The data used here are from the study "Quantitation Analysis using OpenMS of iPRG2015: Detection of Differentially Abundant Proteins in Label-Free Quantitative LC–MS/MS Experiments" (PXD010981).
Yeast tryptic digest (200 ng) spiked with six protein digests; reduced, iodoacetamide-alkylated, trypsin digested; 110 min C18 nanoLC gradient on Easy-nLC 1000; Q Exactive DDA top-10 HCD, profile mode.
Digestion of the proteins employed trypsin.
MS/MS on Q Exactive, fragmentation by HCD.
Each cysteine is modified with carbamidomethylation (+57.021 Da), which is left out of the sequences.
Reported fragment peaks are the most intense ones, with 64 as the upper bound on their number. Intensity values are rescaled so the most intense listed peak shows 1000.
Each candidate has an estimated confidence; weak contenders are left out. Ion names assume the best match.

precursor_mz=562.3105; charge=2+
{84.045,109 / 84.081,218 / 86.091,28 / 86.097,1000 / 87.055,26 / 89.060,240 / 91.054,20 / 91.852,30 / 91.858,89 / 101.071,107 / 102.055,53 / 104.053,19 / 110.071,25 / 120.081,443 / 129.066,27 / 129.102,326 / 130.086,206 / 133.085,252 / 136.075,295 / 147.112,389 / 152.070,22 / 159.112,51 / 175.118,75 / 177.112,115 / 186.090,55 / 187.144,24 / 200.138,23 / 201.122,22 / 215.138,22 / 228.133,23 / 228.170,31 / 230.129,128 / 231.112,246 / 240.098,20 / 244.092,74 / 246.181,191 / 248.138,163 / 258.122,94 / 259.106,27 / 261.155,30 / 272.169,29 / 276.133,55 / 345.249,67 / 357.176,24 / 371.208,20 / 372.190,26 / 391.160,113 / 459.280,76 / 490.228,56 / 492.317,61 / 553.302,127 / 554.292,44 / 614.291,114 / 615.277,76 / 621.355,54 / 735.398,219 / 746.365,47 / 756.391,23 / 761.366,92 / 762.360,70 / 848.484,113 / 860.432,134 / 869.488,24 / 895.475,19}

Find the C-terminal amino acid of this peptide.
Lysine, written K.

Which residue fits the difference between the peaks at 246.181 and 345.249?
It works out to 99.068, which fits valine (V) (residue mass 99.068).

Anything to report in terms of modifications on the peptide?
No modifications to list.

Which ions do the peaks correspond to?
147.112 y1 | 246.181 y2 | 345.249 y3 | 492.317 y4 | 621.355 y5 | 735.398 y6 | 848.484 y7 | 276.133 b2 | 129.102 y1-H2O | 130.086 y1-NH3 | 228.170 y2-H2O | 258.122 b2-H2O | 259.106 b2-NH3 | 371.208 b3-H2O | 372.190 b3-NH3 | 614.291 b5-H2O | 615.277 b5-NH3 | 761.366 b6-H2O | 860.432 b7-H2O | 101.071 a1 | 248.138 a2 | 553.302 precursor-H2O 2+ | 200.138 int(IN-CO) | 228.133 int(IN) | 244.092 int(NE) | 357.176 int(INE) | 391.160 int(NEF) | 490.228 int(NEFV) | 84.045 E-H2O immonium | 84.081 K-NH3 immonium | 86.097 L/I immonium | 87.055 N immonium | 102.055 E immonium | 120.081 F immonium

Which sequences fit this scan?
QFINEFVVK [secure]

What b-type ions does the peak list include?
b2.

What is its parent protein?
Cytidine deaminase (CDD1, Q06549), residues 101 to 109.

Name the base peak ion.
It is L/I immonium at m/z 86.097: the immonium ion of leucine or isoleucine.